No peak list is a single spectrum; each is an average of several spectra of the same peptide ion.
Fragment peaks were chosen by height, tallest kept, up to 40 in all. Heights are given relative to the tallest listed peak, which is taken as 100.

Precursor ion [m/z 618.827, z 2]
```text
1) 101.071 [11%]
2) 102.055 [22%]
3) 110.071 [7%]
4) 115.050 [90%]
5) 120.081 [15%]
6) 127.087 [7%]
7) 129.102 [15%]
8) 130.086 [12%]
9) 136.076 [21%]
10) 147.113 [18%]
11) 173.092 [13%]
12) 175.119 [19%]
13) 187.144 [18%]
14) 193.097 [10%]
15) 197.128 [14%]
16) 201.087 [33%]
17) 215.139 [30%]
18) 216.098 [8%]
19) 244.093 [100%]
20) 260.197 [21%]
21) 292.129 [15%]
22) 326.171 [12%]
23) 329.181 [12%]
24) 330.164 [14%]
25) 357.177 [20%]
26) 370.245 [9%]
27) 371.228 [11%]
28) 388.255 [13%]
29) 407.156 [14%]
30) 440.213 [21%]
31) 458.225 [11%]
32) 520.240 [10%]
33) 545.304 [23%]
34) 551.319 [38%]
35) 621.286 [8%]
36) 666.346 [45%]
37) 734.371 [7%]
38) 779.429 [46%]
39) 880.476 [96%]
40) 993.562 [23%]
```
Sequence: (carb)-AEITLDYQLK
Confidence in the match: near certain
Runners-up: nothing close
PTMs: carbamylation on the N-terminus; Formula: C55H89N13O19; Bond coverage: 9 of 9; Source protein: Peroxiredoxin OsmC (osmC, P0C0L2); Taxon: Escherichia coli
Fragment matches: 147.113 = y1 | 260.197 = y2 | 388.255 = y3 | 551.319 = y4 | 666.346 = y5 | 779.429 = y6 | 880.476 = y7 | 993.562 = y8 | 115.050 = b1 | 244.093 = b2 | 357.177 = b3 | 458.225 = b4 | 129.102 = y1-H2O | 130.086 = y1-NH3 | 370.245 = y3-H2O | 371.228 = y3-NH3 | 440.213 = b4-H2O | 216.098 = a2 | 329.181 = a3 | 187.144 = int. IT-CO | 197.128 = int. IT-H2O | 215.139 = int. IT | 292.129 = int. YQ | 330.164 = int. TLD | 407.156 = int. DYQ | 520.240 = int. LDYQ | 101.071 = imm(Q) | 102.055 = imm(E) | 136.076 = imm(Y)

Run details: Source species: Escherichia coli. Fragment ions were generated by HCD.